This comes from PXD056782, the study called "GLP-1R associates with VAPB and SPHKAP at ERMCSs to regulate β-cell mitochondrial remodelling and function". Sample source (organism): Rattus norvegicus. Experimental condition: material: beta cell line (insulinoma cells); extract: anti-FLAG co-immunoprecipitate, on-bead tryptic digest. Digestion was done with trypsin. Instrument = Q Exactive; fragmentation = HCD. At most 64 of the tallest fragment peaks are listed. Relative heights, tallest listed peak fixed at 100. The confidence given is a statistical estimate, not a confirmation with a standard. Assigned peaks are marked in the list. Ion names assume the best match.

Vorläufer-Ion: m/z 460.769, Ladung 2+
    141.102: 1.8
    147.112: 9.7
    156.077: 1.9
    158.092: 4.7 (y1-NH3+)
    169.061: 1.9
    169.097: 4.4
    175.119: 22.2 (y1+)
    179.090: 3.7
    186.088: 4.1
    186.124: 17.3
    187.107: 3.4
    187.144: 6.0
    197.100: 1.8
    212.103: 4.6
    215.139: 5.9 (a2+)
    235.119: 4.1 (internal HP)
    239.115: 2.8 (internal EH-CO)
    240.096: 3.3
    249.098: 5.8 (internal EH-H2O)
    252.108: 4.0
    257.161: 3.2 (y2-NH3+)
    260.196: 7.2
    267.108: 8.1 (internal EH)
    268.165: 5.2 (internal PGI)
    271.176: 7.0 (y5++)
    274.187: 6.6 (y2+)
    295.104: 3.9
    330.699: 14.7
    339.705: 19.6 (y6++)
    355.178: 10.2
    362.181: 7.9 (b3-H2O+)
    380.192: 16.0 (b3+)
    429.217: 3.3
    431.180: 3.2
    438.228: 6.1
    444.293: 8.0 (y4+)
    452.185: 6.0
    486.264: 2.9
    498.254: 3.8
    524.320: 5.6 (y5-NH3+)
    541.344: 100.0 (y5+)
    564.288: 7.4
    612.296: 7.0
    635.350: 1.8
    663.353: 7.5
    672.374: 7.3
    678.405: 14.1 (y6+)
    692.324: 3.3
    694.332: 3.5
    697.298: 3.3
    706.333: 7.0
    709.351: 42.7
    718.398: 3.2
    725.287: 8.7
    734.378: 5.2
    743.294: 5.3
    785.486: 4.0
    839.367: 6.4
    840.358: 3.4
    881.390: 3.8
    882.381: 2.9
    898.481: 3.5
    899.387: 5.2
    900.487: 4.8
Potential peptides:
#1 LEHPGIVR [almost certain]
Modifications: none
Bond coverage: 5 of 7
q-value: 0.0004
Protein match: Eukaryotic translation initiation factor 2-alpha kinase 3 (Eif2ak3, Q9Z1Z1)
Location: 638-645
Species: Rattus norvegicus
Neutral mass: 919.523 Da